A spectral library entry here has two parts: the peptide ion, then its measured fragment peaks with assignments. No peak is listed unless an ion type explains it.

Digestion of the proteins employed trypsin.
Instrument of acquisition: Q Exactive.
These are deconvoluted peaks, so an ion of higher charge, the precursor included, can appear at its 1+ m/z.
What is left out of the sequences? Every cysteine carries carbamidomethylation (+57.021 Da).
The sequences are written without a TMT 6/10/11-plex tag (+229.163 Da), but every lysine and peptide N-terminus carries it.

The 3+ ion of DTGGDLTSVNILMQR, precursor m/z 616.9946
175.119 Th / 22.5 y1
200.140 Th / 7.4 NI-CO internal
228.134 Th / 5.9 NI internal
230.170 Th / 41.1 whole tag
286.151 Th / 7.7 y2-NH3
345.197 Th / 10.4 b1
434.218 Th / 13.4 y3
503.267 Th / 5.5 b3
547.303 Th / 21.8 y4
660.387 Th / 9.5 y5
675.315 Th / 100.0 b5
774.430 Th / 24.7 y6
788.399 Th / 16.5 b6
871.436 Th / 10.4 b7-H2O
873.498 Th / 5.6 y7
889.447 Th / 6.7 b7
958.468 Th / 13.1 b8-H2O
960.530 Th / 9.5 y8
Reliability: high